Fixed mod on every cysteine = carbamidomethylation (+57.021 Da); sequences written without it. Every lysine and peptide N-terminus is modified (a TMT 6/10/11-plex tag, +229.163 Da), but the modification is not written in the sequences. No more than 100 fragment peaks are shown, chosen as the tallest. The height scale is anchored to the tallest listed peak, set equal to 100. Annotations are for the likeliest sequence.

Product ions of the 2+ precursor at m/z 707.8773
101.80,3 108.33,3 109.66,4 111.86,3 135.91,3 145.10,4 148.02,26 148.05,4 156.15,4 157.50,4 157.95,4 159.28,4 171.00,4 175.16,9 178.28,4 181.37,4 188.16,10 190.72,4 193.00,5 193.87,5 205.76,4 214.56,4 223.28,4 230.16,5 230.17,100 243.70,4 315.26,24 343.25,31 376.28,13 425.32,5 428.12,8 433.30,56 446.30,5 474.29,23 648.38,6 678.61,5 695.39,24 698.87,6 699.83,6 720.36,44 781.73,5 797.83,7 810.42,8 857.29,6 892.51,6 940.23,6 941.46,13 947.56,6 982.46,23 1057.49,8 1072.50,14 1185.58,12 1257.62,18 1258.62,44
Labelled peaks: y1 at 376.28, y2 at 433.30, y4 at 695.39, y5 at 810.42, y6 at 941.46, y7 at 1072.50, b1 at 343.25, b2 at 474.29, b4 at 720.36, b6 at 982.46, a1 at 315.26, a2 at 446.30, precursor-H2O^2+ at 698.87, whole tag at 230.17
Top hit: LMMDFDGK, 0.99
Elemental formula: C57[13C]8H105N11[15N]2O17S2
Calculated monoisotopic mass: 1413.7402 Da
Error: -0.1 ppm
Matched intensity: 58%
Backbone bonds with an ion: 6 of 7
Source protein: RNA-binding protein 47 (Rbm47, Q91WT8)
Measured neutral mass: 1413.740 Da
Order not fixed by the main ion series: F5-D6

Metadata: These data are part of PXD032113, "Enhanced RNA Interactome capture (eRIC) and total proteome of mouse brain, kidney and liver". Derived from Mus musculus. Conditions of this sample: strain: C57BL/6J; genotype: wild type. The protease here was trypsin. The mass spectrometer was Orbitrap Fusion Lumos.